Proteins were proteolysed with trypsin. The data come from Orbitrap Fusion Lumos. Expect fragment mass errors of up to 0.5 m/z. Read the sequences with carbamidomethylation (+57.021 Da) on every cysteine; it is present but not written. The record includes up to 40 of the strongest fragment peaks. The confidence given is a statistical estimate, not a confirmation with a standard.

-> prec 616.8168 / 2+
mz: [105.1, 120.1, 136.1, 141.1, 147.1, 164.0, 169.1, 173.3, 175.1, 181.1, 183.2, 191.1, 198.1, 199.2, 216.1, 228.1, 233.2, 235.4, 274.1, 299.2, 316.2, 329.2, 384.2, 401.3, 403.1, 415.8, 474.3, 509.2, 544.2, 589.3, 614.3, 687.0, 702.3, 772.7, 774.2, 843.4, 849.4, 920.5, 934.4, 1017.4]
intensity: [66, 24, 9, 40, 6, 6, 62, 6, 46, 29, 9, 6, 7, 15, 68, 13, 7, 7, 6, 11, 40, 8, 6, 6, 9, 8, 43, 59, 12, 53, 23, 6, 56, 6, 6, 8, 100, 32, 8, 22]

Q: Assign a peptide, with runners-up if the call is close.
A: SQPAFLDAIDR
Est. probability: 99%

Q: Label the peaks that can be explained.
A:
y(7)	849.4
b(2)	216.1
y(9)++	509.2
y(6)	702.3
y(5)	589.3
y(1)	175.1
y(4)	474.3
y(8)	920.5
F immonium	120.1
y(9)	1017.4
y(3)	403.1
b(2)-H2O	198.1
b(4)	384.2

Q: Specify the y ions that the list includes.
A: y1, y3, y4, y5, y6, y7, y8 and y9.